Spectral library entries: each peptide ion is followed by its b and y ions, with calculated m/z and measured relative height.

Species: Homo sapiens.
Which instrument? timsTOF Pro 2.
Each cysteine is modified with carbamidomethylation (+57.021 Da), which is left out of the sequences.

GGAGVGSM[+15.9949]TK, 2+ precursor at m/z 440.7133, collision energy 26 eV
248.160 65 = y2
399.199 100 = b6
482.228 24 = y4
539.249 48 = y5
638.318 57 = y6
695.339 11 = y7

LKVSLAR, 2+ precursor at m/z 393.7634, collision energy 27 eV
246.156 13 = y2
341.255 15 = b3
359.240 10 = y3
446.272 29 = y4
545.341 100 = y5
673.436 15 = y6

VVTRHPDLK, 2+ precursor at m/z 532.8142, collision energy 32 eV
260.197 60 = y2
300.192 29 = b3
375.224 6 = y3
456.293 51 = b4
472.277 37 = y4
593.352 62 = b5
609.336 31 = y5
690.405 19 = b6
765.437 6 = y6
805.432 100 = b7
866.484 57 = y7
918.516 16 = b8
965.553 13 = y8

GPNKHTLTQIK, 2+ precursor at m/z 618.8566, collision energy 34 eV
260.197 23 = y2
388.255 100 = y3
397.219 89 = b4
489.303 59 = y4
534.278 67 = b5
602.387 81 = y5
635.326 53 = b6
703.435 78 = y6
748.410 48 = b7
840.494 56 = y7
849.458 53 = b8
968.589 47 = y8
977.516 65 = b9
1082.632 11 = y9
1090.600 12 = b10

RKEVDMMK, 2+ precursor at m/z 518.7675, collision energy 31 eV
278.153 10 = y2
409.194 11 = y3
414.246 22 = b3
513.314 8 = b4
623.289 24 = y5
628.341 100 = b5
752.332 14 = y6
759.382 21 = b6
880.427 3 = y7
890.422 4 = b7